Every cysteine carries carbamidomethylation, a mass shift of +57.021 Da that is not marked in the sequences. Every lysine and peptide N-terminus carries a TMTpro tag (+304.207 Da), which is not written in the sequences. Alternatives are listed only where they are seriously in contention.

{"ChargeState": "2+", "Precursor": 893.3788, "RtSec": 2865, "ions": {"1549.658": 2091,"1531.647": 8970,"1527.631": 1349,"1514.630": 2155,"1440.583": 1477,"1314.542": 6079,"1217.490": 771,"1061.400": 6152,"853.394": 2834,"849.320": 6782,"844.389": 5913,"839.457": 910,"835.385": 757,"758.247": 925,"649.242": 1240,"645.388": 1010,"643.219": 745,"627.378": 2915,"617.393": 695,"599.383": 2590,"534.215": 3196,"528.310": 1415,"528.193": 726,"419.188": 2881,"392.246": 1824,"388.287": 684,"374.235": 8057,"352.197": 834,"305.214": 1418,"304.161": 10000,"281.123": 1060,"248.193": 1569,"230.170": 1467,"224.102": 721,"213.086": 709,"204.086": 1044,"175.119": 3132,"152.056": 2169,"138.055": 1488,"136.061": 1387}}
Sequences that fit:
1) S[Phospho]PGVPDAEDDDER [firm, 99%]
Elemental formula: C63[13C]7H110N17[15N]2O33P
Calculated mass: 1784.7427 Da
Intensity explained: 54%
Protein: Retrotransposon-derived protein PEG10 (Peg10, Q7TN75)
Protein's organism: Mus musculus
Neutral mass: 1784.743 Da
Order taken from the database: G3-V4, P5-D6, A7-E8
Ions assigned: {"y1": 175.119, "y2": 304.161, "y3": 419.188, "y4": 534.215, "y5": 649.242, "y7": 849.320, "y9": 1061.400, "y11": 1217.490, "y12": 1314.542, "b3-H3PO4": 528.310, "b4-H3PO4": 627.378, "b6-H3PO4": 839.457, "precursor-H3PO4++": 844.389, "int PD": 213.086, "int PDAED": 528.193, "int PDAEDD": 643.219, "whole tag": 305.214}

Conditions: Species of origin: Mus musculus. Experimental condition: material: chondrocytes; extract: phosphopeptide enriched (Fe-NTA); fraction: 07. Proteins were digested with trypsin. Mass spectrometer used: Orbitrap Fusion Lumos.